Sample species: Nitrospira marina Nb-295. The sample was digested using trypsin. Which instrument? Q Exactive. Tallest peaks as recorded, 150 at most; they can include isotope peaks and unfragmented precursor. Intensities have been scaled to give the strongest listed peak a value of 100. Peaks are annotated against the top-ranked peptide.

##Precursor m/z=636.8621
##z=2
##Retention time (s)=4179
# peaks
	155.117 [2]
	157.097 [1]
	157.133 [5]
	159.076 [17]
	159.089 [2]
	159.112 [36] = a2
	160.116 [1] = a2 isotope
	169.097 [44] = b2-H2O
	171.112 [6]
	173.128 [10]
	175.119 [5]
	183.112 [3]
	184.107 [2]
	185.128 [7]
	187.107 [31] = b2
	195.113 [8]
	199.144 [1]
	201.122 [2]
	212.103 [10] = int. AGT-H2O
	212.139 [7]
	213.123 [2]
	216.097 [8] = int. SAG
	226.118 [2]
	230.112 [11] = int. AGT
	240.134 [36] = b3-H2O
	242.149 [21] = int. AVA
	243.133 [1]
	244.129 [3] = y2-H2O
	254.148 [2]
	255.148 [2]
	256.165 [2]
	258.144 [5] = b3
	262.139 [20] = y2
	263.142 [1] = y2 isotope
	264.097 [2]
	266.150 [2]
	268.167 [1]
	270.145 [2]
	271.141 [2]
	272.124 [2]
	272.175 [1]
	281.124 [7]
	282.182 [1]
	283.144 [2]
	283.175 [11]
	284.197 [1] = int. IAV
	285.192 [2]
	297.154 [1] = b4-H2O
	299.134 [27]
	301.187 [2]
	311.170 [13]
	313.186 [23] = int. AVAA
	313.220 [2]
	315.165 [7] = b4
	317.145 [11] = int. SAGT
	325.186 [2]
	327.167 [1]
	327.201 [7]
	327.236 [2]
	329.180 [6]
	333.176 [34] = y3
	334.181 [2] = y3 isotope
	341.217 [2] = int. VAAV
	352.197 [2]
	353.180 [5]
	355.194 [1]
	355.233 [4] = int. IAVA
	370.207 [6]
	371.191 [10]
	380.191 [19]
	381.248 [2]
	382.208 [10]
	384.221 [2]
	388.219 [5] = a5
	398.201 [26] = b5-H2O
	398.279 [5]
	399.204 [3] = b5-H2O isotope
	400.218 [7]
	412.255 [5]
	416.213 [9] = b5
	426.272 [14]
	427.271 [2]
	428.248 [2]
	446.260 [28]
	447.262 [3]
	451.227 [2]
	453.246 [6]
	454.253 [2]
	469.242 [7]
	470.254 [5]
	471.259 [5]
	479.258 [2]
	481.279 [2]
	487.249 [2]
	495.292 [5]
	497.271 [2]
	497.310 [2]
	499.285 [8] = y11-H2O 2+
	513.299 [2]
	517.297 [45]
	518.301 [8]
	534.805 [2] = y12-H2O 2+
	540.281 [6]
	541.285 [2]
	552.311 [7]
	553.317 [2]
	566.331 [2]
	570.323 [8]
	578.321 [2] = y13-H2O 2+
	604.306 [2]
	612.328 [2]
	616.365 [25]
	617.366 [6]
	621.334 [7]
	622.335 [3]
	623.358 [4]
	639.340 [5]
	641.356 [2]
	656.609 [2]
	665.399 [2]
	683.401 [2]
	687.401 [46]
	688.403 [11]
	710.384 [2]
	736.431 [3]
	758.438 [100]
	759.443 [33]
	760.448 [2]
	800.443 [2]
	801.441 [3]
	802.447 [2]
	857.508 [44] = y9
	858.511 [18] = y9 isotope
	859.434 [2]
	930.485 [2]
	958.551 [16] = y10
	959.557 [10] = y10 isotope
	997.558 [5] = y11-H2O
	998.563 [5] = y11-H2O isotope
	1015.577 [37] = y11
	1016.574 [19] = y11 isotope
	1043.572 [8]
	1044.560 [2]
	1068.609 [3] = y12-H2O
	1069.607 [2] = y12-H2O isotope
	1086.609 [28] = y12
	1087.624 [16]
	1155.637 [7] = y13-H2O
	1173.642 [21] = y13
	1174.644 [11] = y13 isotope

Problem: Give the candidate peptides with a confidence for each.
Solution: VSAGTIAVAAVADK
Confidence in the match: 0.99
Could also be: none in contention

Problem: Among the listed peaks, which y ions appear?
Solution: y2, y3, y9, y10, y11, y12 and y13.

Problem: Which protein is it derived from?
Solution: Nitrate oxidoreductase subunit alpha (NSPZN2_180002, A0ABM8RCL4, Nitrospira defluvii), residues 12 to 25.

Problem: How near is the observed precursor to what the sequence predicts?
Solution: With a calculated m/z of 636.8615, the error comes to +0.9 ppm.

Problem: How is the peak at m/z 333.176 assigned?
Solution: m/z 333.176 is y3: the last 3 residues (ADK), charge 1+.